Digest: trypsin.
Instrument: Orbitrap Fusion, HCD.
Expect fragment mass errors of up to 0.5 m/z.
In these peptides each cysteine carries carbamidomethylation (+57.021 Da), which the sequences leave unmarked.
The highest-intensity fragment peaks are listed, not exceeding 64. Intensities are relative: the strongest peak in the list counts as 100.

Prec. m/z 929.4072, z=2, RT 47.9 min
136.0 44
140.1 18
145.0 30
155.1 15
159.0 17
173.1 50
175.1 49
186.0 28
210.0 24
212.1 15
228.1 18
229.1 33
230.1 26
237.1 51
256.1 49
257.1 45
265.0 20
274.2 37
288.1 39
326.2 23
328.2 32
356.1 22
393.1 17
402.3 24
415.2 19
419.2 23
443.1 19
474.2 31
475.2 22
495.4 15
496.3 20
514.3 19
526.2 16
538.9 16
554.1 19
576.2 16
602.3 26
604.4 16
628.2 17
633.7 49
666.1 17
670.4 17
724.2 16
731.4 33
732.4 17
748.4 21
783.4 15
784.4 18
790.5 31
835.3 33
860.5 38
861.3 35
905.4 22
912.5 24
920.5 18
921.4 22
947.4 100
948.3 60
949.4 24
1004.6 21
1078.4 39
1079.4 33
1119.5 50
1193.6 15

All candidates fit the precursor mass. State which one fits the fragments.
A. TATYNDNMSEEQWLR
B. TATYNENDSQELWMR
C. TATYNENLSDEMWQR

Result: A, TATYNDNMSEEQWLR. Matched b and y fragment ions: 11 for A, 5 for B and 3 for C.

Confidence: almost certain
Identified fragments:
* 136.0 = immonium Y
* 145.0 = a2+
* 155.1 = b2-H2O+
* 159.0 = immonium W
* 173.1 = b2+
* 175.1 = y1+
* 256.1 = b3-H2O+
* 274.2 = b3+
* 288.1 = y2+
* 419.2 = b4-H2O+
* 474.2 = y3+ or y7++
* 602.3 = y4+
* 666.1 = b6+
* 731.4 = y5+
* 732.4 = y5+ isotope
* 860.5 = y6+
* 920.5 = p-H2O++
* 947.4 = y7+
* 948.3 = y7+ isotope
* 1078.4 = y8+
* 1079.4 = y8+ isotope